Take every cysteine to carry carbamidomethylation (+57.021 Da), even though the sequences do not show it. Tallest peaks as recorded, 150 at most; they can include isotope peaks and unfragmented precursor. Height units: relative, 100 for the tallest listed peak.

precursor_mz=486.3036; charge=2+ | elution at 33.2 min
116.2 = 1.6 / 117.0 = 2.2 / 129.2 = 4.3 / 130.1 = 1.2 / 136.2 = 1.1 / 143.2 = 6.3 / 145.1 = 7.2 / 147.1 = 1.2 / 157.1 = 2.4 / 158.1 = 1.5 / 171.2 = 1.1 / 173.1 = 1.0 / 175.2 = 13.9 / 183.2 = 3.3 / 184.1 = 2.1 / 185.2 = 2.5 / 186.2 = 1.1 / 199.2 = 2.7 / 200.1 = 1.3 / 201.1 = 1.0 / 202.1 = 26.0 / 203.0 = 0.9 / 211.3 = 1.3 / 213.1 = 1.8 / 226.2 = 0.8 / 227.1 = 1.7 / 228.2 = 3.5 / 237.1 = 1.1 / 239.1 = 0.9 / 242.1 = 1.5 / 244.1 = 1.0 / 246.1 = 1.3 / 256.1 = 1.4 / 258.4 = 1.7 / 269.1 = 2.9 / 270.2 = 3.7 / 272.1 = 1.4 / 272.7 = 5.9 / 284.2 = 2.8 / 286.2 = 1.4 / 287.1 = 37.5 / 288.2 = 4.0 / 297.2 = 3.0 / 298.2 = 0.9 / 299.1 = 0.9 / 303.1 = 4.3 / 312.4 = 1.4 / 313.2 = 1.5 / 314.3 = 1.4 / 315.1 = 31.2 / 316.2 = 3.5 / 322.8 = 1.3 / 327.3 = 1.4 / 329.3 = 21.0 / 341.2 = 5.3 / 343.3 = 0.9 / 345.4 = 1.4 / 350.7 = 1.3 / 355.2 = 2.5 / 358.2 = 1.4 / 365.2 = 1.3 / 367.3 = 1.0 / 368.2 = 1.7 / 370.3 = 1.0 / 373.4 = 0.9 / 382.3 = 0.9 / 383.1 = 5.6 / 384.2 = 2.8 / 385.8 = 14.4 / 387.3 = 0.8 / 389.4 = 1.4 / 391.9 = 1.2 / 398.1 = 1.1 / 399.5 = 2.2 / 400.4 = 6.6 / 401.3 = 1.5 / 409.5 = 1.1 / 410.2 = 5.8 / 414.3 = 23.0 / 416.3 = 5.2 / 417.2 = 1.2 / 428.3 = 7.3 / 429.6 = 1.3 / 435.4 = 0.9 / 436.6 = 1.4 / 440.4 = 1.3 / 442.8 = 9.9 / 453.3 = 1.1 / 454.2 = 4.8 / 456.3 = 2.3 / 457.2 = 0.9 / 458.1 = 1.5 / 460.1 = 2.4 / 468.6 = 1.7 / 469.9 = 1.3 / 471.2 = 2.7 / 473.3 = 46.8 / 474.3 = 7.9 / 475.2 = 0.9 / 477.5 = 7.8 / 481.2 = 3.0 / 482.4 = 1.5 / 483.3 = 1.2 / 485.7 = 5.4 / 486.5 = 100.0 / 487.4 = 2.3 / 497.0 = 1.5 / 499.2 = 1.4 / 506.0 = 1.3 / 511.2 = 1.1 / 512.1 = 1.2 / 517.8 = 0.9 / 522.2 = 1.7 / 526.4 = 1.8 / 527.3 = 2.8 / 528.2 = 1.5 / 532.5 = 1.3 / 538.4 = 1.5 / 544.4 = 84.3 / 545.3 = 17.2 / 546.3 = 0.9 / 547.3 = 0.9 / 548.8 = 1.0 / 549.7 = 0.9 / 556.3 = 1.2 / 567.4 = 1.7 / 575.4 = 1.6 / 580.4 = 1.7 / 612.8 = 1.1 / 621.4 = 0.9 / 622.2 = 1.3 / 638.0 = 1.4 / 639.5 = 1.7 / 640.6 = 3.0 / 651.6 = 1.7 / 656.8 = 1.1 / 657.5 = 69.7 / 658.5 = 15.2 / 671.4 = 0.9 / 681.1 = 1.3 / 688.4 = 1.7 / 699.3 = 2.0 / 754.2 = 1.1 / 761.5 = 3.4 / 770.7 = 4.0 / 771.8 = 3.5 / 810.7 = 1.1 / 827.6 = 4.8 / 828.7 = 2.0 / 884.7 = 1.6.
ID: SGGLLAGLKR, probability 99%
Modifications: none | Monoisotopic mass: 970.5924 Da | Explained intensity: 60% | Organism: Methylorubrum extorquens | Neutral mass: 970.593 Da
Fragment assignments:
- y1, 175.2
- y3, 416.3
- y4, 473.3
- y5, 544.4
- y5 2+, 272.7
- y6, 657.5
- y6 2+, 329.3
- y7 2+, 385.8
- y8, 827.6
- y8 2+, 414.3
- y9 2+, 442.8
- b2, 145.1
- b3, 202.1
- b4, 315.1
- b5, 428.3
- y1-H2O, 157.1
- y4-NH3, 456.3
- y5-NH3, 527.3
- b4-H2O, 297.2
- b5-H2O, 410.2
- b6-H2O, 481.2
- a2, 117.0
- a4, 287.1
- p-H2O 2+, 477.5
- y3 isotope, 417.2
- y4-NH3 isotope, 457.2
- y4 isotope, 474.3
- y5 isotope, 545.3
- y6 isotope, 658.5
- y8 isotope, 828.7

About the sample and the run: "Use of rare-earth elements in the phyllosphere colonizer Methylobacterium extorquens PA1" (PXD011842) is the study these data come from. The material is from Methylorubrum extorquens PA1. The digesting enzyme was trypsin. Instrument and fragmentation method: Orbitrap Fusion, HCD. Fragments were measured at unit resolution, so match them within 0.5 m/z.